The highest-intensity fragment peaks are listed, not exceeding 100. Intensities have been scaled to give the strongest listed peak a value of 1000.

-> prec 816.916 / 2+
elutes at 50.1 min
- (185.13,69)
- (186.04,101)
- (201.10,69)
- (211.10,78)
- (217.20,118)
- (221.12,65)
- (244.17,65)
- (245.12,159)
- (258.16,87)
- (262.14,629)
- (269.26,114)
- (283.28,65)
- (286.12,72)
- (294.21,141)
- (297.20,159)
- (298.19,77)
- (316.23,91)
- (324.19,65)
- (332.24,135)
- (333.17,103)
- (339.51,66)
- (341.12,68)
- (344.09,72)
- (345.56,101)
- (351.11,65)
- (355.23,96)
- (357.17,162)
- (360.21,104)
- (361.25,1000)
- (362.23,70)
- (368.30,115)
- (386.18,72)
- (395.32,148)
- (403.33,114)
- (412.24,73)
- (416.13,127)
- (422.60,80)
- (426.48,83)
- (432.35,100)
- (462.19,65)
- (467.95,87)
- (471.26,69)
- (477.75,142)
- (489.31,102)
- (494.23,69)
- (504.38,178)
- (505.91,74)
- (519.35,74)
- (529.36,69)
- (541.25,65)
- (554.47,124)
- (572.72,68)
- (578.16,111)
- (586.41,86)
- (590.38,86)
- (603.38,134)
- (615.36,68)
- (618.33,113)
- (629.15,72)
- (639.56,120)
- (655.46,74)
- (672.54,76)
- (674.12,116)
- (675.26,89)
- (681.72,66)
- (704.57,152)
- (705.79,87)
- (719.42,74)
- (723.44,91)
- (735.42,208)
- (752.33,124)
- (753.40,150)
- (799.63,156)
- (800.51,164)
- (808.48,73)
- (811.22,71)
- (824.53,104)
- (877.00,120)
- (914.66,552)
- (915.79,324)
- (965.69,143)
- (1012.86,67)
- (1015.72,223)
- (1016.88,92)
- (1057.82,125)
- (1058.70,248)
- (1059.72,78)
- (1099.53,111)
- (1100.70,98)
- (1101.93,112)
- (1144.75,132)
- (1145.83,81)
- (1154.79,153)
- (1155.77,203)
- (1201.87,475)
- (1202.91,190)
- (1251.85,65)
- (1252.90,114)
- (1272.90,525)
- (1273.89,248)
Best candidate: M[+15.9949]NVAGETPLTVTAGQK - firm
Elemental formula: C68H117N19O25S | Matched intensity: 46% | Bonds covered: 11 of 15 | Neutral mass: 1631.817 Da
What each peak is: y3 332.24, y4 403.33, y5 504.38, y6 603.38, y7 704.57, y9 914.66, y10 1015.72, y11 1144.75, y12 1201.87, y13 1272.90, b2 262.14, b3 361.25, b4 432.35, b5 489.31, b6 618.33, b7 719.42, y6-17 586.41, y8-18 799.63, b2-18 244.17, b2-17 245.12, b5-18 471.26, a6 590.38, b3 isotope 362.23, y9 isotope 915.79, y10 isotope 1016.88, y11 isotope 1145.83, y12 isotope 1202.91, y13 isotope 1273.89

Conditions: Cleavage enzyme: trypsin. Fragmentation was carried out by HCD. Fragment masses are of low resolution, good to about 0.5 m/z.